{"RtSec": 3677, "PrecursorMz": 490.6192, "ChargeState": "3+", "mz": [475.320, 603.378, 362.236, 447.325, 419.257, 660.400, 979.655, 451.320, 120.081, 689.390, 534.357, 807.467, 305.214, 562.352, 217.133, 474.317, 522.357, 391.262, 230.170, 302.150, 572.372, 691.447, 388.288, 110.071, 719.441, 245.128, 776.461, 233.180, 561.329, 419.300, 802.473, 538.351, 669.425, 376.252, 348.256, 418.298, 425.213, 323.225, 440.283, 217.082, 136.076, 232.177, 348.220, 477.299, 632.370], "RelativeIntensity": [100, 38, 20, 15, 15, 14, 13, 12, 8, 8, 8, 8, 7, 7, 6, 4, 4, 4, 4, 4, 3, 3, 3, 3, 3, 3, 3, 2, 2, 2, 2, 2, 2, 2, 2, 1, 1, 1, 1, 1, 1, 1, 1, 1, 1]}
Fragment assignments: 451.320 is y1 +K[+304.2071], 534.357 is y2 +T[-18.0106], 362.236 is b1 +[+304.2071]-G, 475.320 is b2 +L, 572.372 is b3 +P, 719.441 is b4 +F, 776.461 is b5 +G, 447.325 is a2, 691.447 is a4, 217.133 is int PF-CO, 245.128 is int PF, 302.150 is int PFG, 120.081 is imm F, 305.214 is cleaved tag
Proposed peptide: [+304.2071]-GLPFGC[+57.0215]T[-18.0106]K[+304.2071]
Match probability: 90%
Mods: a TMTpro tag on the N-terminus, carbamidomethylation on C6, dehydration on T7 and a TMTpro tag on K8
Molecular formula: C55[13C]14H110N12[15N]4O16S
Calculated monoisotopic mass: 1468.8358 Da
Protein: Heterogeneous nuclear ribonucleoprotein F (Hnrnpf, Q794E4)
Species: Rattus norvegicus
Neutral mass: 1468.836 Da
Order taken from the database: none

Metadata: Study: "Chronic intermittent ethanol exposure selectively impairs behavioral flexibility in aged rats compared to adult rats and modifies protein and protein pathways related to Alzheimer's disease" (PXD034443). The sample was obtained from Rattus norvegicus. Proteolytic enzyme: trypsin. Data acquired on Q Exactive HF.